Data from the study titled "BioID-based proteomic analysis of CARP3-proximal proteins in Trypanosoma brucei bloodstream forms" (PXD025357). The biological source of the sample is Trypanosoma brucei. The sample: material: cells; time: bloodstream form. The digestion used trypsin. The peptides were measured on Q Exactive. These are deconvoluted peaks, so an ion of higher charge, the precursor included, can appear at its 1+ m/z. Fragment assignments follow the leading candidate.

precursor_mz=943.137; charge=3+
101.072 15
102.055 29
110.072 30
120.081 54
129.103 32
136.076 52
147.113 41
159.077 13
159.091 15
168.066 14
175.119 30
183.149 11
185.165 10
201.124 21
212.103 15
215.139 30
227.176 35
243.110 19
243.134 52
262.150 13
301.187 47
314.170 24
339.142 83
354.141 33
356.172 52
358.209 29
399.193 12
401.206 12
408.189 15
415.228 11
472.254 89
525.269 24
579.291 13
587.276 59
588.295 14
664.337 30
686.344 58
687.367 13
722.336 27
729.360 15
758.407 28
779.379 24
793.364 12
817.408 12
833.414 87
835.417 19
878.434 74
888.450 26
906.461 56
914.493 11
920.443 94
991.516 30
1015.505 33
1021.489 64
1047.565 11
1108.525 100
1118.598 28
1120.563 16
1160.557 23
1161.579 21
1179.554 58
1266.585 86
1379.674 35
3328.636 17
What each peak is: y1 +K at 147.11 | y3 +PG at 301.19 | y4 +G at 358.21 | y5 +G at 415.23 | y6 +G at 472.25 | y7 +D at 587.28 | y8 +V at 686.34 | y9 +F at 833.41 | y10 +S at 920.44 | y11 +T at 1021.49 | y12 +S at 1108.53 | y13 +A at 1179.55 | y14 +S at 1266.59 | y15 +L at 1379.67 | b2 +LE at 243.13 | b3 +A at 314.17 | b4 +S at 401.21 | b7 +SSF at 722.34 | b8 +L at 835.42 | b9 +A at 906.46 | y1-H2O at 129.10 | y25-H2O^2 at 1161.58 | b8-H2O at 817.41 | b9-H2O at 888.45 | a2 at 215.14 | internal AS at 159.08 | internal LS at 201.12 | internal GGP at 212.10 | imm(E) at 102.06 | imm(F) at 120.08
Ranked matches:
- LEASSSFLAPTASSVLSASTSFVDGGGPGK (confidence 99%)
Modified residues: none
Elemental formula: C123H195N31O45
Theoretical neutral mass: 2826.3923 Da
Intensity explained: 60%
Bond coverage: 20 of 29
Protein match: EF-hand domain-containing protein (Tb03.1J15.750, Q57XV3)
Location: 202-231
Order not shown by the fragments: L1-E2, S5-F7, P10-V15, P28-G29